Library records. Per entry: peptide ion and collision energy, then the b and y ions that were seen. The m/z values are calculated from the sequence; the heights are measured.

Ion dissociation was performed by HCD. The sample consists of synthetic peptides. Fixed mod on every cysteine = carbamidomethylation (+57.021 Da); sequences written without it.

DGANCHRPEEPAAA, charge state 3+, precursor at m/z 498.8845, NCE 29
#1 m/z = 161.092 int = 17 id = y2
#2 m/z = 173.056 int = 1 id = b2
#3 m/z = 232.129 int = 1 id = y3
#4 m/z = 244.093 int = 1 id = b3
#5 m/z = 329.182 int = 1 id = y4
#6 m/z = 358.136 int = 1 id = b4
#7 m/z = 406.167 int = 1 id = b7(2+)
#8 m/z = 518.166 int = 1 id = b5
#9 m/z = 519.215 int = 2 id = b9(2+)
#10 m/z = 583.736 int = 36 id = b10(2+)
#11 m/z = 632.262 int = 21 id = b11(2+)
#12 m/z = 667.781 int = 100 id = b12(2+)
#13 m/z = 690.310 int = 1 id = y13(2+)
#14 m/z = 703.299 int = 44 id = b13(2+)
#15 m/z = 811.326 int = 3 id = b7
#16 m/z = 1037.422 int = 1 id = b9
#17 m/z = 1166.464 int = 2 id = b10

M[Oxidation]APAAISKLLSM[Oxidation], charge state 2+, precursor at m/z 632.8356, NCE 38
#1 m/z = 166.053 int = 100 id = y1
#2 m/z = 219.080 int = 72 id = b2
#3 m/z = 253.085 int = 74 id = y2
#4 m/z = 316.133 int = 19 id = b3
#5 m/z = 366.169 int = 18 id = y3
#6 m/z = 387.170 int = 17 id = b4
#7 m/z = 458.207 int = 15 id = b5
#8 m/z = 479.253 int = 12 id = y4
#9 m/z = 523.799 int = 21 id = y10(2+)
#10 m/z = 571.291 int = 5 id = b6
#11 m/z = 607.348 int = 20 id = y5
#12 m/z = 694.380 int = 48 id = y6
#13 m/z = 807.464 int = 22 id = y7
#14 m/z = 878.502 int = 30 id = y8
#15 m/z = 899.502 int = 4 id = b9
#16 m/z = 949.539 int = 21 id = y9
#17 m/z = 1046.591 int = 17 id = y10
#18 m/z = 1099.618 int = 2 id = b11

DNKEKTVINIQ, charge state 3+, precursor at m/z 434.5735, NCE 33
#1 m/z = 147.076 int = 100 id = y1
#2 m/z = 230.077 int = 12 id = b2
#3 m/z = 260.160 int = 6 id = y2
#4 m/z = 358.172 int = 3 id = b3
#5 m/z = 358.682 int = 1 id = b6(2+)
#6 m/z = 374.203 int = 1 id = y3
#7 m/z = 408.217 int = 7 id = b7(2+)
#8 m/z = 464.759 int = 6 id = b8(2+)
#9 m/z = 487.215 int = 5 id = b4
#10 m/z = 487.287 int = 1 id = y4
#11 m/z = 521.780 int = 10 id = b9(2+)
#12 m/z = 578.322 int = 2 id = b10(2+)
#13 m/z = 586.356 int = 1 id = y5
#14 m/z = 615.310 int = 2 id = b5
#15 m/z = 716.357 int = 2 id = b6
#16 m/z = 815.426 int = 3 id = b7
#17 m/z = 928.510 int = 3 id = b8
#18 m/z = 1042.553 int = 4 id = b9

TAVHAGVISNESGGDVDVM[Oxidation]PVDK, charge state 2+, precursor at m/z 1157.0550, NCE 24
#1 m/z = 262.140 int = 17 id = y2
#2 m/z = 409.219 int = 21 id = b4
#3 m/z = 458.261 int = 100 id = y4
#4 m/z = 480.257 int = 57 id = b5
#5 m/z = 537.278 int = 17 id = b6
#6 m/z = 605.296 int = 31 id = y5
#7 m/z = 636.346 int = 53 id = b7
#8 m/z = 704.365 int = 47 id = y6
#9 m/z = 749.430 int = 59 id = b8
#10 m/z = 805.376 int = 15 id = b17(2+)
#11 m/z = 928.428 int = 17 id = b19(2+)
#12 m/z = 1021.478 int = 94 id = y20(2+)
#13 m/z = 1026.489 int = 30 id = b21(2+)
#14 m/z = 1071.013 int = 27 id = y21(2+)
#15 m/z = 1079.548 int = 29 id = b11
#16 m/z = 1084.002 int = 44 id = b22(2+)
#17 m/z = 1234.562 int = 32 id = y12
#18 m/z = 1395.650 int = 25 id = b15
#19 m/z = 1494.718 int = 30 id = b16
#20 m/z = 1564.680 int = 55 id = y15
#21 m/z = 1609.745 int = 46 id = b17
#22 m/z = 1677.764 int = 47 id = y16
#23 m/z = 1708.814 int = 60 id = b18
#24 m/z = 1833.854 int = 32 id = y18
#25 m/z = 1855.849 int = 64 id = b19
#26 m/z = 1904.891 int = 18 id = y19

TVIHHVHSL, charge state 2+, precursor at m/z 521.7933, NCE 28
#1 m/z = 110.071 int = 29 id = H immonium
#2 m/z = 132.102 int = 5 id = y1
#3 m/z = 201.123 int = 82 id = b2
#4 m/z = 219.134 int = 36 id = y2
#5 m/z = 314.207 int = 8 id = b3
#6 m/z = 356.193 int = 60 id = y3
#7 m/z = 365.193 int = 49 id = y6(2+)
#8 m/z = 412.730 int = 71 id = b7(2+)
#9 m/z = 421.735 int = 100 id = y7(2+)
#10 m/z = 451.266 int = 22 id = b4
#11 m/z = 455.261 int = 17 id = y4
#12 m/z = 456.246 int = 41 id = b8(2+)
#13 m/z = 471.269 int = 11 id = y8(2+)
#14 m/z = 588.325 int = 23 id = b5
#15 m/z = 592.320 int = 53 id = y5
#16 m/z = 687.394 int = 37 id = b6
#17 m/z = 729.379 int = 73 id = y6
#18 m/z = 824.453 int = 28 id = b7
#19 m/z = 842.463 int = 72 id = y7

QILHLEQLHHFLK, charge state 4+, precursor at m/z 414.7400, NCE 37
#1 m/z = 147.113 int = 100 id = y1
#2 m/z = 260.197 int = 40 id = y2
#3 m/z = 272.666 int = 33 id = y4(2+)
#4 m/z = 341.195 int = 22 id = y5(2+)
#5 m/z = 407.265 int = 38 id = y3
#6 m/z = 434.575 int = 23 id = y10(3+)
#7 m/z = 544.324 int = 61 id = y4
#8 m/z = 582.830 int = 16 id = y9(2+)
#9 m/z = 681.383 int = 34 id = y5
#10 m/z = 734.420 int = 23 id = b6
#11 m/z = 794.467 int = 15 id = y6
#12 m/z = 1051.568 int = 13 id = y8

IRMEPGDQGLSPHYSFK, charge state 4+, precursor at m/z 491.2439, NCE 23
#1 m/z = 147.113 int = 8 id = y1
#2 m/z = 201.120 int = 6 id = b3(2+)
#3 m/z = 265.641 int = 10 id = b4(2+)
#4 m/z = 270.192 int = 8 id = b2
#5 m/z = 294.181 int = 3 id = y2
#6 m/z = 314.168 int = 15 id = b5(2+)
#7 m/z = 341.171 int = 8 id = y5(2+)
#8 m/z = 342.679 int = 17 id = b6(2+)
#9 m/z = 381.213 int = 4 id = y3
#10 m/z = 388.533 int = 7 id = y10(3+)
#11 m/z = 389.698 int = 19 id = y6(2+)
#12 m/z = 400.192 int = 41 id = b7(2+)
#13 m/z = 401.233 int = 4 id = b3
#14 m/z = 426.875 int = 9 id = y11(3+)
#15 m/z = 433.214 int = 29 id = y7(2+)
#16 m/z = 464.221 int = 16 id = b8(2+)
#17 m/z = 478.233 int = 63 id = y13(3+)
#18 m/z = 489.756 int = 12 id = y8(2+)
#19 m/z = 492.732 int = 7 id = b9(2+)
#20 m/z = 518.267 int = 100 id = y9(2+)
#21 m/z = 530.276 int = 95 id = b4
#22 m/z = 549.274 int = 1 id = b10(2+)
#23 m/z = 582.296 int = 25 id = y10(2+)
#24 m/z = 616.961 int = 4 id = y16(3+)
#25 m/z = 627.328 int = 4 id = b5
#26 m/z = 639.809 int = 15 id = y11(2+)
#27 m/z = 668.320 int = 18 id = y12(2+)
#28 m/z = 681.336 int = 3 id = y5
#29 m/z = 684.350 int = 23 id = b6
#30 m/z = 716.846 int = 12 id = y13(2+)
#31 m/z = 778.388 int = 17 id = y6
#32 m/z = 781.368 int = 4 id = y14(2+)
#33 m/z = 799.377 int = 23 id = b7
#34 m/z = 865.420 int = 12 id = y7
#35 m/z = 978.504 int = 2 id = y8
#36 m/z = 984.457 int = 1 id = b9
#37 m/z = 1035.526 int = 3 id = y9

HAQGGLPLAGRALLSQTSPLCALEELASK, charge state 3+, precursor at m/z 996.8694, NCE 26
#1 m/z = 147.113 int = 8 id = y1
#2 m/z = 209.103 int = 100 id = b2
#3 m/z = 234.145 int = 16 id = y2
#4 m/z = 305.182 int = 15 id = y3
#5 m/z = 337.162 int = 19 id = b3
#6 m/z = 394.183 int = 6 id = b4
#7 m/z = 418.266 int = 12 id = y4
#8 m/z = 451.205 int = 7 id = b5
#9 m/z = 529.796 int = 3 id = b11(2+)
#10 m/z = 547.309 int = 10 id = y5
#11 m/z = 564.289 int = 52 id = b6
#12 m/z = 615.824 int = 8 id = y11(2+)
#13 m/z = 621.857 int = 11 id = b13(2+)
#14 m/z = 659.340 int = 4 id = y12(2+)
#15 m/z = 676.351 int = 6 id = y6
#16 m/z = 678.399 int = 14 id = b14(2+)
#17 m/z = 721.915 int = 6 id = b15(2+)
#18 m/z = 774.426 int = 4 id = b8
#19 m/z = 785.944 int = 13 id = b16(2+)
#20 m/z = 817.409 int = 3 id = y15(2+)
#21 m/z = 836.468 int = 16 id = b17(2+)
#22 m/z = 845.463 int = 4 id = b9
#23 m/z = 860.472 int = 5 id = y8
#24 m/z = 879.984 int = 34 id = b18(2+)
#25 m/z = 930.493 int = 3 id = y17(2+)
#26 m/z = 985.053 int = 9 id = b20(2+)
#27 m/z = 1020.503 int = 7 id = y9
#28 m/z = 1065.068 int = 7 id = b21(2+)
#29 m/z = 1072.573 int = 4 id = y20(2+)
#30 m/z = 1100.586 int = 11 id = b22(2+)
#31 m/z = 1108.091 int = 3 id = y21(2+)
#32 m/z = 1157.128 int = 5 id = b23(2+)
#33 m/z = 1213.160 int = 46 id = y23(2+)
#34 m/z = 1221.650 int = 8 id = b24(2+)
#35 m/z = 1230.640 int = 17 id = y11
#36 m/z = 1269.702 int = 4 id = y24(2+)
#37 m/z = 1286.171 int = 10 id = b25(2+)
#38 m/z = 1298.212 int = 4 id = y25(2+)
#39 m/z = 1317.672 int = 8 id = y12
#40 m/z = 1326.723 int = 27 id = y26(2+)
#41 m/z = 1342.713 int = 7 id = b26(2+)
#42 m/z = 1378.232 int = 7 id = b27(2+)
#43 m/z = 1390.752 int = 43 id = y27(2+)
#44 m/z = 1418.720 int = 5 id = y13